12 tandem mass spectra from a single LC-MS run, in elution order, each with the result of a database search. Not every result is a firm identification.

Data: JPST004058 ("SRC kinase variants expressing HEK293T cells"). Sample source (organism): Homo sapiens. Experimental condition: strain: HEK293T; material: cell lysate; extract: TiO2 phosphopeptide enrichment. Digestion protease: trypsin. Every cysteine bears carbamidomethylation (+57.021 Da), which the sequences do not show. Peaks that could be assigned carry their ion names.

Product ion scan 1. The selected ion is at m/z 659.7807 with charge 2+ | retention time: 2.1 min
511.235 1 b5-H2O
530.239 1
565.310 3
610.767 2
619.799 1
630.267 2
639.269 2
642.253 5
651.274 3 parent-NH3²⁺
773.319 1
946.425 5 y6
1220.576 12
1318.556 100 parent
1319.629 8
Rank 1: GEADRDTY[Phospho]RR 0.45; else GEADRDT[Phospho]YRR 0.15

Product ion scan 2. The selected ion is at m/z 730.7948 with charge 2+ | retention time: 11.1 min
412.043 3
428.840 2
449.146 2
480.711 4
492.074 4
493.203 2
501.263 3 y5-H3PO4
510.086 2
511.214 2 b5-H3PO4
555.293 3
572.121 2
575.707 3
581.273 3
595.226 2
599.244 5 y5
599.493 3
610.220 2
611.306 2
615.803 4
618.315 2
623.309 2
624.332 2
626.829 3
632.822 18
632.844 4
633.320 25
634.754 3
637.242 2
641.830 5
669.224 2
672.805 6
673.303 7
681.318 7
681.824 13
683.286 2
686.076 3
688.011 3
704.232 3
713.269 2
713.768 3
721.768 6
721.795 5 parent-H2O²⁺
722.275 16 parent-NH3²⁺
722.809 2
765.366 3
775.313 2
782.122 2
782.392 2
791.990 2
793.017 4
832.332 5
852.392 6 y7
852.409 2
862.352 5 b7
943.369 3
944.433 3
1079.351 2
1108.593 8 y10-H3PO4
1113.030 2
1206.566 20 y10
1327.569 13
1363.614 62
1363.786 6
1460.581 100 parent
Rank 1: SS[Phospho]PEQPRPSTS[Phospho]K 0.30; else S[Phospho]SPEQPRPSTS[Phospho]K 0.15; else SS[Phospho]PEQPRPS[Phospho]TSK 0.15; else SS[Phospho]PEQPRPST[Phospho]SK 0.10

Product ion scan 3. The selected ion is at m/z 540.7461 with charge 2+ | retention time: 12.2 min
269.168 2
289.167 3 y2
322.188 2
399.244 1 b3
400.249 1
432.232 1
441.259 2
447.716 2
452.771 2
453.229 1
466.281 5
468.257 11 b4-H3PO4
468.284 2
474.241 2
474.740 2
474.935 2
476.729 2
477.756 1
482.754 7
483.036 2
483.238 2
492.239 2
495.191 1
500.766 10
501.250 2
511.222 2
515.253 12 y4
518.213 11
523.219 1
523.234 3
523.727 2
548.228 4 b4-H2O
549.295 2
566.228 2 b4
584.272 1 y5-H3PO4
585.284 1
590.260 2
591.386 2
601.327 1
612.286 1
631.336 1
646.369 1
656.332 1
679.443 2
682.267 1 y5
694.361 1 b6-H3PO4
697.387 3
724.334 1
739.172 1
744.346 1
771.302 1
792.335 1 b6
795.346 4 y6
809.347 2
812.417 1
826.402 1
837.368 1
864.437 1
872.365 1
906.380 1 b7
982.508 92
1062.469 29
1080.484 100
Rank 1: ERLS[Phospho]PENR 0.90
Elemental formula: C40H70N15O18P
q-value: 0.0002

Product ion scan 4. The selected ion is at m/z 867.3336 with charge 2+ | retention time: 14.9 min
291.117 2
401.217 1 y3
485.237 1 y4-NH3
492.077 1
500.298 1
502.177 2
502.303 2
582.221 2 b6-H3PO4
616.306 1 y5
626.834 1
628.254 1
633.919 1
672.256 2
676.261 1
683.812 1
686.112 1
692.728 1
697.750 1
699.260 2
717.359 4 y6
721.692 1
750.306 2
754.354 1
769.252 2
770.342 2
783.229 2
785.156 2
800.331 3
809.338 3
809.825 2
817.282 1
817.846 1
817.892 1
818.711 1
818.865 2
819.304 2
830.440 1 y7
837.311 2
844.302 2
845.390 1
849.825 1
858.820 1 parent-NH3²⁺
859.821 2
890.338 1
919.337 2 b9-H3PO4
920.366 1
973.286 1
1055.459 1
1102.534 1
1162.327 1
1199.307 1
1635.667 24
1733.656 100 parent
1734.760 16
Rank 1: HS[Phospho]NSSSGS[Phospho]LTNTPER 0.20; else HSNS[Phospho]SSGS[Phospho]LTNTPER 0.20; else HSNSSS[Phospho]GS[Phospho]LTNTPER 0.15; else HSNSS[Phospho]SGS[Phospho]LTNTPER 0.15

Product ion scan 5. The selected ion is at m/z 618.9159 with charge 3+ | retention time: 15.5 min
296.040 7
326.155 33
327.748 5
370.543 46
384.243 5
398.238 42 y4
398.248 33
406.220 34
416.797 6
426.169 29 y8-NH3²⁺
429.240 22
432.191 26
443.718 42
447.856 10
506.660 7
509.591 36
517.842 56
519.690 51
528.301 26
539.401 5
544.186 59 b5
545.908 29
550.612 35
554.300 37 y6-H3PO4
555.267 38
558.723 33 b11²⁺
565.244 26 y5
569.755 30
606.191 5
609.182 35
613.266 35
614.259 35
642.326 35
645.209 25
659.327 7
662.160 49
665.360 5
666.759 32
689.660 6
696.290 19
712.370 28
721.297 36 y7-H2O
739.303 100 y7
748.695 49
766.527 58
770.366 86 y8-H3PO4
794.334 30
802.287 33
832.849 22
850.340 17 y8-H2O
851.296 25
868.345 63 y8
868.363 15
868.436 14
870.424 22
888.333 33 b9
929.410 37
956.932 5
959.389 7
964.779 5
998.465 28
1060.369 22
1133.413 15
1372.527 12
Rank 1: AHS[Phospho]PAEGASVESSS[Phospho]PGPK 0.80; else AHSPAEGAS[Phospho]VESSS[Phospho]PGPK 0.10

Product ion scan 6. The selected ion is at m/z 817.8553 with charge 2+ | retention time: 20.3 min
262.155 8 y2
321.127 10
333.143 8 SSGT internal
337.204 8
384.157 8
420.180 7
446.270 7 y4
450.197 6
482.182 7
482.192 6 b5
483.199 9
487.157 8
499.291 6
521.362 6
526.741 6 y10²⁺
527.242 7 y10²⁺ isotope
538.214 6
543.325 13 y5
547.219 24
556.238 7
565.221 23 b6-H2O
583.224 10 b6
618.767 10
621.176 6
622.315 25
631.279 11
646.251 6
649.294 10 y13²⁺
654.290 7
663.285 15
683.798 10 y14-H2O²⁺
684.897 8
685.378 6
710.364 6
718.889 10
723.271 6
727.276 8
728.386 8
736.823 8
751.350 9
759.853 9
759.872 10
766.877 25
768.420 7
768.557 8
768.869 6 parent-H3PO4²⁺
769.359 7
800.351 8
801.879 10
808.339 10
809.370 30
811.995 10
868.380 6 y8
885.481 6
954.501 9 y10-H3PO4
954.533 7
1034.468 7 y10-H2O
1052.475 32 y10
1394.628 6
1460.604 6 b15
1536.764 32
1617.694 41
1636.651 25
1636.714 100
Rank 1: YSSSGTPSSAS[Phospho]PALSR 0.85; else YSSSGTPSS[Phospho]ASPALSR 0.10
Elemental formula: C64H104N19O29P
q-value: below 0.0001

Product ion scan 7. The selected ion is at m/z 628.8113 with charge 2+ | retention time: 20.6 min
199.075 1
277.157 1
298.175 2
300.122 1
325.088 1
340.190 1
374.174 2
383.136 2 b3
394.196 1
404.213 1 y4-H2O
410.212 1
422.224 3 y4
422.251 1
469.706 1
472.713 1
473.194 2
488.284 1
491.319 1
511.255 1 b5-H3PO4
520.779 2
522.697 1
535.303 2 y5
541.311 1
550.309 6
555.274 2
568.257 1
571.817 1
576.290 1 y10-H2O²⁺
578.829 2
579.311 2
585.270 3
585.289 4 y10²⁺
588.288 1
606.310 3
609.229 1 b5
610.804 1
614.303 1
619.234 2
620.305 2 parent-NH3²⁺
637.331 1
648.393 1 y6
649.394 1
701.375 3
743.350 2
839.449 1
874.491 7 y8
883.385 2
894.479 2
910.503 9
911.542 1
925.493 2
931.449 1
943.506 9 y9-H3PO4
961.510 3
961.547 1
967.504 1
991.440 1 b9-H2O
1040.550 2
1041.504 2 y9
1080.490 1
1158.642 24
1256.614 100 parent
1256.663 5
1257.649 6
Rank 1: SKS[Phospho]PEILSSTK 0.80; else S[Phospho]KSPEILSSTK 0.10

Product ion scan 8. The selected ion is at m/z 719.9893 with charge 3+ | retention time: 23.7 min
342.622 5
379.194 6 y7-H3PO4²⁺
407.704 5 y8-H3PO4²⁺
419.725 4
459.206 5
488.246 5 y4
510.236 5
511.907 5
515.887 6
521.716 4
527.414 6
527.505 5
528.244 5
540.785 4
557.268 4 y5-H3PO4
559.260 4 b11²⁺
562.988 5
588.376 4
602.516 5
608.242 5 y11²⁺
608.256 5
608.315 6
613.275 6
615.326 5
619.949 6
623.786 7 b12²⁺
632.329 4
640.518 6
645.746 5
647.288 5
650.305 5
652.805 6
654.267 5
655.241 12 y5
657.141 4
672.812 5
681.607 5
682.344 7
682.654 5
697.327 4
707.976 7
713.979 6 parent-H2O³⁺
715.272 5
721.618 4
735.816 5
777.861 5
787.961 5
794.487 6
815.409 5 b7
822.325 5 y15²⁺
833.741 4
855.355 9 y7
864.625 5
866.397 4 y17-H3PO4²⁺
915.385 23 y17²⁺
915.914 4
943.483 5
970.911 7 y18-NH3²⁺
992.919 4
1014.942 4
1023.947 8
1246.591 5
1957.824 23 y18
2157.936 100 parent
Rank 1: LSQSVYHGASSEGSLS[Phospho]PDTR 0.98
Elemental formula: C86H137N26O37P

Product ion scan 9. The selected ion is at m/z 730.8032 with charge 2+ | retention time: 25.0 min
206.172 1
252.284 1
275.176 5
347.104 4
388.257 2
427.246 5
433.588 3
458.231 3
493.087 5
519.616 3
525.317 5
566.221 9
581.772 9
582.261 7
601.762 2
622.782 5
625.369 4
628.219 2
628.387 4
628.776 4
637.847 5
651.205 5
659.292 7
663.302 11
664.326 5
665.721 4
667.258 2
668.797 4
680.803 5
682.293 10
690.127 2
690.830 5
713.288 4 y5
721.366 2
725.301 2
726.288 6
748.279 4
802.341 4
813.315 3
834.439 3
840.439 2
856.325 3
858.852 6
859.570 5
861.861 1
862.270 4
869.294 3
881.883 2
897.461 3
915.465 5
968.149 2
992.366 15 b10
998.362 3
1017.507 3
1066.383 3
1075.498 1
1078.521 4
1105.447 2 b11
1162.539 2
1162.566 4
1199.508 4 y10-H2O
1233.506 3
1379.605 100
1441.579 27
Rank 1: EGGSKSDSEDIT[Phospho]R 0.85
Elemental formula: C53H90N17O29P
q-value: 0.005

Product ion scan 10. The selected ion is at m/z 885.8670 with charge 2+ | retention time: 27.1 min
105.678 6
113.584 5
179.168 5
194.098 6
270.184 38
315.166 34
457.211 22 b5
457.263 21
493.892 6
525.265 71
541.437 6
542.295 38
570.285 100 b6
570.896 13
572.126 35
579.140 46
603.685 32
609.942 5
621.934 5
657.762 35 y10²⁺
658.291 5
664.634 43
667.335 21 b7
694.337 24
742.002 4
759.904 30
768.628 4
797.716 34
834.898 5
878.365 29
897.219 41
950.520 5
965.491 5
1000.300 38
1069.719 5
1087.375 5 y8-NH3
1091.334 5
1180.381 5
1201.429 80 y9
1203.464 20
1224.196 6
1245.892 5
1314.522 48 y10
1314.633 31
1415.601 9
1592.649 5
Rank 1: GDNAVIPY[Phospho]ETDEDPR 0.60

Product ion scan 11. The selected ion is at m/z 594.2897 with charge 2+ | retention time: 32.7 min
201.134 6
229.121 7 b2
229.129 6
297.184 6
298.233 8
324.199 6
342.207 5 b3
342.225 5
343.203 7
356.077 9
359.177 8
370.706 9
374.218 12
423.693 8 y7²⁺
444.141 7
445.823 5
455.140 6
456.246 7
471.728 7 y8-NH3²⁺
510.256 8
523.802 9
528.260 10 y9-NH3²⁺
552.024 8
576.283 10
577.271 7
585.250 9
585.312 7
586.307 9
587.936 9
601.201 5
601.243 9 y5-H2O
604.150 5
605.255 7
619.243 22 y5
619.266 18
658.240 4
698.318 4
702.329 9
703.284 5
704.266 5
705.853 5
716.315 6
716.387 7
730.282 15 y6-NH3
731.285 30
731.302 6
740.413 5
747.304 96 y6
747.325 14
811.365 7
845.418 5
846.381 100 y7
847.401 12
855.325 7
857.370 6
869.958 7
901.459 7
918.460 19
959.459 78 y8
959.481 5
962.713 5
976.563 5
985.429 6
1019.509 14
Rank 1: DLLVQY[Phospho]ATGK 0.90
Elemental formula: C50H83N12O19P

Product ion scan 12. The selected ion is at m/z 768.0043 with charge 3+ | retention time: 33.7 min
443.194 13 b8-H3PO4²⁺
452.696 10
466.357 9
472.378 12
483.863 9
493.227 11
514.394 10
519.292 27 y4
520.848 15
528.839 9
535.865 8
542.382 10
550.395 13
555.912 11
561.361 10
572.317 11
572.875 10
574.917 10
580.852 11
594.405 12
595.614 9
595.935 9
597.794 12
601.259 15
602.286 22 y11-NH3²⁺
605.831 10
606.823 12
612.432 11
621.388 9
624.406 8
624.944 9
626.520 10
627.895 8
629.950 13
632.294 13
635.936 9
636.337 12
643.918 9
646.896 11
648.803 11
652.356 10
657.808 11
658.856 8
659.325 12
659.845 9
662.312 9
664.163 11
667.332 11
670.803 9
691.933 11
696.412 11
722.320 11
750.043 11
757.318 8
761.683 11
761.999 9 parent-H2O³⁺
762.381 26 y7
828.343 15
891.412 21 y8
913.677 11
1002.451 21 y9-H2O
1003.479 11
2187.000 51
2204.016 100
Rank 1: QDKPMDTS[Phospho]VLSEEGGEPFQK 0.40; else QDKPMDT[Phospho]SVLSEEGGEPFQK 0.15